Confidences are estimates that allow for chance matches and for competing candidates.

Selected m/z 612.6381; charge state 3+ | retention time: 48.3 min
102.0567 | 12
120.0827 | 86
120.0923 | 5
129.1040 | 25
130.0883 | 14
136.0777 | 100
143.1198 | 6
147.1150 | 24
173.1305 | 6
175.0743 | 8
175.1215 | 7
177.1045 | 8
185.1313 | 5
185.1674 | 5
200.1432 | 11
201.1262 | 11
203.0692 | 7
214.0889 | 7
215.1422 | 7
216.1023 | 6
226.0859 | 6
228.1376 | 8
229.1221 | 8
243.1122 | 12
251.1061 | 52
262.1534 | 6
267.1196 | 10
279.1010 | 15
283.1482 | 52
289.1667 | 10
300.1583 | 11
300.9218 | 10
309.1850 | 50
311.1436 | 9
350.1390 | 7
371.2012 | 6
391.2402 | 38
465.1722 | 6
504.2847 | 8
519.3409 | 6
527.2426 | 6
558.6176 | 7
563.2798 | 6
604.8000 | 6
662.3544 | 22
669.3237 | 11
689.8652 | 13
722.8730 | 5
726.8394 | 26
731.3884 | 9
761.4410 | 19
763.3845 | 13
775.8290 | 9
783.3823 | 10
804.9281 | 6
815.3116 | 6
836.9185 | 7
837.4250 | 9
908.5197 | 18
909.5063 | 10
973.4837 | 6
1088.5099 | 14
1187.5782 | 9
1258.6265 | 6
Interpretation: YFM[+15.9949]NENLFNQKPFK 99%
Modifications: oxidation on M3
Theoretical neutral mass: 1834.8712 Da
Precursor error: +11.6 ppm
Matched intensity: 52%
Bond coverage: 9 of 13
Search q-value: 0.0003
Precursor neutral mass: 1834.892 Da
Order not fixed by the main ion series: N4-N6, N9-Q10, P12-F13
Explained peaks: 102.0567 immonium E; 120.0827 immonium F; 129.1040 y1-H2O; 130.0883 y1-NH3; 136.0777 immonium Y; 147.1150 y1; 200.1432 int. NL-CO; 228.1376 int. NL; 243.1122 int. NQ; 283.1482 a2; 311.1436 b2; 391.2402 y3; 519.3409 y4; 689.8652 y11++; 731.3884 y12-CH4SO++; 761.4410 y6; 763.3845 y12++; 815.3116 b6; 836.9185 y13++; 837.4250 y13++ 13C; 908.5197 y7

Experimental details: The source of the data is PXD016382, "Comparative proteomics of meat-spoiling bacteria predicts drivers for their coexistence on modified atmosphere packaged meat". Recorded for this sample: material: bacterial cells; medium: meat simulation medium; time: exponential growth phase. Protease: trypsin. Recorded with HCD fragmentation (instrument: Q Exactive HF-X).